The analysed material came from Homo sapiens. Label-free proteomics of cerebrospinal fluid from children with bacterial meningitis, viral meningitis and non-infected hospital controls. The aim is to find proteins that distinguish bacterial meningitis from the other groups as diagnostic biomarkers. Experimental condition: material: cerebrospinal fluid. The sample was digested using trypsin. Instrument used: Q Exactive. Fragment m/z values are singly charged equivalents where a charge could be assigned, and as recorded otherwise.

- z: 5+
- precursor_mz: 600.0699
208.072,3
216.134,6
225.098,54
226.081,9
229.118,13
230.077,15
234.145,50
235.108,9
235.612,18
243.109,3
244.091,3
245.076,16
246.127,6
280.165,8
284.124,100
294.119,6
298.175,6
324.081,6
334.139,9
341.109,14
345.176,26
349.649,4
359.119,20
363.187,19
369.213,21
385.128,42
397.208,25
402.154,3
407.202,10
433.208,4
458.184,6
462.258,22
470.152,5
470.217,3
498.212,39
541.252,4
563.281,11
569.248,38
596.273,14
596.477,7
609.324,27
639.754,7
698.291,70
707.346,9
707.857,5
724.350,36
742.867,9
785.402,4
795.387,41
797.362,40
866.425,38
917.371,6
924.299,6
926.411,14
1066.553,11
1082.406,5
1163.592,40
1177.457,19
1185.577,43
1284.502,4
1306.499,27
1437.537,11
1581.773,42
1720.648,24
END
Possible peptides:
- SHC(+57.02)IAEVENDEMPADLPSLAADFVESK and a sodium ion in place of a proton (+21.982 Da), position not fixed by the fragments: 90%
From protein: Albumin (ALB, P02768) | Residues: 311-337 | Taxon: Homo sapiens
Fragment ions:
  698.291 b6
  225.098 b2
  234.145 y2
  1581.773 y15
  385.128 b3
  795.387 y7
  797.362 b7
  1163.592 y11
  498.212 b4
  569.248 b5
  866.425 y8
  724.350 y6
  609.324 y5
  345.176 y3-H2O
  1720.648 b15
  462.258 y4
  369.213 PSLA internal
  359.119 END internal
  363.187 y3
  245.076 DE internal
  230.077 ND internal
  341.109 END-H2O internal
  926.411 b8
  229.118 EV internal
  707.346 y13²⁺
  742.867 y14²⁺
  226.081 EN-H2O internal
  334.139 ADF internal
  280.165 LPS-H2O internal
  298.175 LPS internal
  458.184 VEND internal
  216.134 y2-H2O
  917.371 b16²⁺
  1284.502 b11
  433.208 ADFV internal
  349.649 b6²⁺
  541.252 a5
  470.217 a4
  244.091 EN internal